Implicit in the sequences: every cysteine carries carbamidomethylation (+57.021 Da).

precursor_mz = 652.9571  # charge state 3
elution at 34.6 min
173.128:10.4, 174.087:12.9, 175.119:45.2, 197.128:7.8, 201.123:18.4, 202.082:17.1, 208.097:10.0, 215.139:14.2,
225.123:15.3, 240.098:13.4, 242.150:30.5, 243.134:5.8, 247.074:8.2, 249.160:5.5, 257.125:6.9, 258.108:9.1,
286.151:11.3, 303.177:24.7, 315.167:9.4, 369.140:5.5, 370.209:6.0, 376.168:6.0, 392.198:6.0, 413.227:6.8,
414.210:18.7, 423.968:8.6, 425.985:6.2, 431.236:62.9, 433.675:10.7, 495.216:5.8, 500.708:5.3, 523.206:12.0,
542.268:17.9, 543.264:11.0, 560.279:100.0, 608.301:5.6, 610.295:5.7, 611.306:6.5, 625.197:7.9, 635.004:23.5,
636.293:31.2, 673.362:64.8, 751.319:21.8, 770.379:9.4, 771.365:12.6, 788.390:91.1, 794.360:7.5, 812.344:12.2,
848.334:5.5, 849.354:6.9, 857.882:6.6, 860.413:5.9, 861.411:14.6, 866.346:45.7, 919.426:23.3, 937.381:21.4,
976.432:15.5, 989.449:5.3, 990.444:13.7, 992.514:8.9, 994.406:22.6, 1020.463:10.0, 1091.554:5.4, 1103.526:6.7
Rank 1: LQQELDDATMDLEQQR and an aluminium ion in place of three protons (+23.958 Da), position not fixed by the fragments, 0.90
Protein: Myosin-14 (MYH14, Q7Z406)
Protein's organism: Homo sapiens
Interpreted peaks: y4 (560.28), y6 (788.39), y5 (673.36), y3 (431.24), b7 (866.35), y1 (175.12), b5 (636.29), b2 (242.15), y2 (303.18), y7 (919.43), b6 (751.32), b8 (937.38), y3-NH3 (414.21), y4-H2O (542.27), b2-NH3 (225.12), internal-LE-CO (215.14), internal-EQ-H2O (240.10), y6-NH3 (771.37), b4 (523.21), y2-NH3 (286.15), y6-H2O (770.38), internal-EQ (258.11), internal-MD (247.07), y14-H2O^2 (849.35), internal-QQ (257.13), y3-H2O (413.23), b3 (370.21), a4 (495.22), internal-LE (243.13), a5 (608.30), b7-H2O (848.33)

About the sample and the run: The sample was obtained from Homo sapiens. Sample details: strain: HEK293T; material: cells; genotype: overexpression of GFP-USF2; treatment: GFP-Trap pull-down (bait GFP-USF2); extract: GFP-Trap eluate. Protease used: trypsin. Instrument: Orbitrap Exploris 240; fragmentation: HCD.